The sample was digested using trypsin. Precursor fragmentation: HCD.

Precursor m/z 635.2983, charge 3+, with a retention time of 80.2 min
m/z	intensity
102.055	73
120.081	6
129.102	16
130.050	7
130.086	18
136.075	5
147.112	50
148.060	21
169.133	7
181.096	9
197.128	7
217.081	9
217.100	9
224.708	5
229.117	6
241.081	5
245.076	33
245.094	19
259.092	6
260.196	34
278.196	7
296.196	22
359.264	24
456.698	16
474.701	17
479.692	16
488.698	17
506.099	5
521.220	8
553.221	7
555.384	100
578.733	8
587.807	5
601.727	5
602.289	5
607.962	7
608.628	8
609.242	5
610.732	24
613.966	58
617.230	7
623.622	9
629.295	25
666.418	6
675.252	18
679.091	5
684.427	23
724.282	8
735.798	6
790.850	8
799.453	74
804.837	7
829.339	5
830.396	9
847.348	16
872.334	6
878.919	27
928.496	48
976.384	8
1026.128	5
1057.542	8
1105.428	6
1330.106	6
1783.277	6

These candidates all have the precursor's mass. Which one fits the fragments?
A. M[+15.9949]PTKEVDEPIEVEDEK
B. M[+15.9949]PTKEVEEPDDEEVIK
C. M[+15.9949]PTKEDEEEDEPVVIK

C, M[+15.9949]PTKEDEEEDEPVVIK.

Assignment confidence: 99%
Marked peaks:
ion	m/z
y5	555.384
y7	799.453
immonium E	102.055
parent-CH4SO+++	613.966
y1	147.112
y8	928.496
y2	260.196
int(ED)	245.076
y15++	878.919
parent-H2O+++	629.295
y3	359.264
b10++	610.732
y6	684.427
int(PVV)	296.196
b2	245.094
y1-NH3	130.086
b11++	675.252
b8++	488.698
b7	847.348
b8-H2O++	479.692
y1-H2O	129.102
a2	217.100
y14++	830.396
b2-CH4SO	181.096
int(ED-CO)	217.081
y9	1057.542
b8	976.384
b9++	553.221
int(PV-CO)	169.133
y5++	278.196
int(PV)	197.128
y6-H2O	666.418
int(EE)	259.092
b9	1105.428
b7-H2O	829.339
b10-H2O++	601.727
int(EE-H2O)	241.081